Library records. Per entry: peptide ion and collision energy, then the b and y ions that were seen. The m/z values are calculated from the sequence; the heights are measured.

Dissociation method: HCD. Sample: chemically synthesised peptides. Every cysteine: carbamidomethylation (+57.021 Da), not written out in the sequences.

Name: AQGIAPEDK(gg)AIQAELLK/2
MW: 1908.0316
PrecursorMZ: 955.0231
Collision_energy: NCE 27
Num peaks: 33
147.113 50 y1
200.103 170 b2
257.124 280 b3
260.197 70 y2
370.208 200 b4
373.281 70 y3
441.246 190 b5
502.324 40 y4
573.361 60 y5
686.378 20 y11²⁺
701.419 120 y6
734.904 999 y12²⁺
768.886 20 b14²⁺
770.422 509 y13²⁺
782.368 30 b8
814.503 70 y7
825.428 30 b15²⁺
826.965 30 y14²⁺
855.475 230 y15²⁺
885.540 100 y8
919.505 10 y16²⁺
1024.506 20 b9
1095.543 40 b10
1127.678 110 y9
1208.627 50 b11
1242.705 80 y10
1336.686 20 b12
1371.748 40 y11
1468.801 999 y12
1536.765 20 b14
1539.838 320 y13
1652.922 10 y14
1709.943 50 y15

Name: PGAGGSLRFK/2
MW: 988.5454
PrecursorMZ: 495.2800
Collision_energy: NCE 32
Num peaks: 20
147.113 60 y1
155.081 390 b2
226.119 160 b3
283.140 40 b4
294.181 30 y2
340.162 10 b5
348.693 20 b8²⁺
354.214 10 y6²⁺
382.724 50 y7²⁺
418.243 60 y8²⁺
422.227 20 b9²⁺
446.754 100 y9²⁺
450.282 30 y3
563.366 40 y4
650.398 60 y5
696.379 20 b8
707.420 140 y6
764.441 509 y7
835.478 390 y8
892.500 999 y9

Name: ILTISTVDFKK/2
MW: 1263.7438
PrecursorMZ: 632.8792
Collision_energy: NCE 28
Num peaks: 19
147.113 70 y1
227.175 589 b2
275.208 50 y2
328.223 320 b3
412.729 20 y7²⁺
422.276 130 y3
441.307 20 b4
469.271 40 y8²⁺
519.795 440 y9²⁺
528.339 20 b5
537.303 90 y4
576.337 260 y10²⁺
636.372 70 y5
737.419 180 y6
824.451 759 y7
843.482 20 b8
937.535 330 y8
1038.583 999 y9
1151.667 90 y10

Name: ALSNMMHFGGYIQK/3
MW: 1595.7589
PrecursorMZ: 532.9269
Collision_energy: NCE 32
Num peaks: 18
147.113 200 y1
185.128 400 b2
272.160 30 b3
275.171 200 y2
388.255 70 y3
475.248 240 y8²⁺
540.768 130 y9²⁺
551.319 20 y4
606.289 140 y10²⁺
608.340 50 y5
663.310 150 y11²⁺
665.362 260 y6
706.826 999 y12²⁺
763.368 70 y13²⁺
812.430 290 y7
949.489 250 y8
1080.530 90 y9
1211.570 20 y10